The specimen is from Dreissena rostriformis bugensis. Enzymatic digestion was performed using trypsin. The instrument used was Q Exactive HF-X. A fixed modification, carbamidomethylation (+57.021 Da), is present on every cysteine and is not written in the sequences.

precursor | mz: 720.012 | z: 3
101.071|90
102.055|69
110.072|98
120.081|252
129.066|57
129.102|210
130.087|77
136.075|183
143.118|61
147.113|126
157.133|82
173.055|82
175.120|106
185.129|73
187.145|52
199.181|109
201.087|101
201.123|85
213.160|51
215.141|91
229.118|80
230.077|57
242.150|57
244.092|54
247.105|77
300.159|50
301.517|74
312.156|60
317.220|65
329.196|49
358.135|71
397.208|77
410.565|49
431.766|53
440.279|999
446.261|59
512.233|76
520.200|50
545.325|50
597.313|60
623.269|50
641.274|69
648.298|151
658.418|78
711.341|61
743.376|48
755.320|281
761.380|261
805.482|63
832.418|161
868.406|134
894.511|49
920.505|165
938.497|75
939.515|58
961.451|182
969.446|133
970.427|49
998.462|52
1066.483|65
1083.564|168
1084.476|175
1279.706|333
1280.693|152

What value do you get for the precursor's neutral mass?
2157.014 Da, obtained as 3 × (m/z − 1.00728).

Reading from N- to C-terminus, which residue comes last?
Lysine, symbol K.

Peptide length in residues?
A total of 19 residues.

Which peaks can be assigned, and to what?
y1 = 147.113 | y3 = 397.208 | y4 = 512.233 | y5 = 641.274 | y6 = 755.320 | y7 = 868.406 | y8 = 969.446 | y9 = 1084.476 | b6 = 648.298 | b7 = 761.380 | b8 = 832.418 | b9 = 961.451 | y1-H2O = 129.102 | y1-NH3 = 130.087 | y5-H2O = 623.269 | b3-H2O = 329.196 | b7-H2O = 743.376 | imm. E = 102.055 | imm. F = 120.081 | imm. Y = 136.075

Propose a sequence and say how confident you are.
1. KAFDDAIAELDTLNEDSYK	99%

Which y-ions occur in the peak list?
y1, y3, y4, y5, y6, y7, y8 and y9.